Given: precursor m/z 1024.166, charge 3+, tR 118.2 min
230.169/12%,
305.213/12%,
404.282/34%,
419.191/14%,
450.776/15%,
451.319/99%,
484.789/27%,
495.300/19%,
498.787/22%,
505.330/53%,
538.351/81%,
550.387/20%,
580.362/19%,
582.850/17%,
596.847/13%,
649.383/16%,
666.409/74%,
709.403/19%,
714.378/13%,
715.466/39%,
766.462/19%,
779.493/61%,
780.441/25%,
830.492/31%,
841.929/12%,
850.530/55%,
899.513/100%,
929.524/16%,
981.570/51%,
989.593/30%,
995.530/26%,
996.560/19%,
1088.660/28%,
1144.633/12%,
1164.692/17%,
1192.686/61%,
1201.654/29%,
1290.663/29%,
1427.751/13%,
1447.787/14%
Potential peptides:
* (tmtpro)-VTPIDS(ph)PPVWS(ph)PEGYMALQSK(tmtpro) - firm, 99%
Modified residues: a TMTpro tag on the N-terminus, phosphorylation on S6, phosphorylation on S11 and a TMTpro tag on K21 | Formula: C121[13C]14H212N26[15N]4O44P2S | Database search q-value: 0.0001 | From protein: Protein PRRC2B (PRRC2B, Q5JSZ5) | Location: 735-755 | Order not fixed by the main ion series: P3-I4, S6-V9, W10-S11, P12-E13
Peak labels:
305.21 tag ion
404.28 b(1)
451.32 y(1)
505.33 b(2)
538.35 y(2)
649.38 y(3)-17
666.41 y(3)
714.38 y(10)(2+)
715.47 b(4)
779.49 y(4)
830.49 b(5)
841.93 y(12)-98(2+)
850.53 y(5)
899.51 b(6)-98
981.57 y(6)
996.56 b(7)-98
1144.63 y(7)
1192.69 b(9)-98
1201.65 y(8)
1290.66 b(9)
1427.75 y(10)

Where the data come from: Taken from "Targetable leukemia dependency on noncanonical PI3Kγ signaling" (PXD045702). The sample was taken from Homo sapiens. Sample details: extract: phosphopeptide enrichment (Fe-NTA). Digestion was done with trypsin. Peptides were fragmented with HCD and the spectra were recorded on Orbitrap Fusion Lumos.